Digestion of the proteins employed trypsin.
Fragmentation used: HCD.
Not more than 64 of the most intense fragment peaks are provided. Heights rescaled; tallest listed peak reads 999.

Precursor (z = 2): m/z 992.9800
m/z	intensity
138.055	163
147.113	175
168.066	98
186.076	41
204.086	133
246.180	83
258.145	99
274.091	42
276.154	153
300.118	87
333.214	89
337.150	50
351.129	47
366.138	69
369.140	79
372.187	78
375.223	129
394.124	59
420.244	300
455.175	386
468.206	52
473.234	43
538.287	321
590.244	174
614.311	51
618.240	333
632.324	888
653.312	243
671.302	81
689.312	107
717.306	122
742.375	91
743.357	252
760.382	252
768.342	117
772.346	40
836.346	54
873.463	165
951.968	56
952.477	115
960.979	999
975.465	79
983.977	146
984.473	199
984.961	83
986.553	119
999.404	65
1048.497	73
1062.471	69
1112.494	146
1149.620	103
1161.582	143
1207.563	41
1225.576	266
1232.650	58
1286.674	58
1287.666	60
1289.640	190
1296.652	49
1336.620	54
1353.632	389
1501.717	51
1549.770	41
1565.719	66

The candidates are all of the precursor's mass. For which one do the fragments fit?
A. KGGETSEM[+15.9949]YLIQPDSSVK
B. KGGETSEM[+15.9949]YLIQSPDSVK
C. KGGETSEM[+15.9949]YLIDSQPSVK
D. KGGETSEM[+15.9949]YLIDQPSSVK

It's A: KGGETSEM[+15.9949]YLIQPDSSVK.

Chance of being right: 99%
Fragment matches: precursor-CH4SO²⁺ = 960.979; y_6 = 632.324; b_12 = 1353.632; y_4 = 420.244; b_11 = 1225.576; y_7 = 760.382; y_7-NH3 = 743.357; precursor-NH3²⁺ = 984.473; b_12-CH4SO = 1289.640; y_1 = 147.113; y_8 = 873.463; precursor-H2O²⁺ = 983.977; b_10 = 1112.494; b_11-CH4SO = 1161.582; y_9 = 986.553; b_7 = 689.312; y_10 = 1149.620; y_7-H2O = 742.375; y_3 = 333.214; int PDS = 300.118; y_2 = 246.180; b_7-H2O = 671.302; b_4 = 372.187; b_10-CH4SO = 1048.497; b_14 = 1565.719; b_9 = 999.404; y_11-CH4SO = 1232.650; b_12-NH3 = 1336.620; b_8 = 836.346; b_14-CH4SO = 1501.717; y_6-H2O = 614.311; y_11 = 1296.652; b_5 = 473.234; y_14-CH4SO = 1549.770; b_11-H2O = 1207.563; b_8-CH4SO = 772.346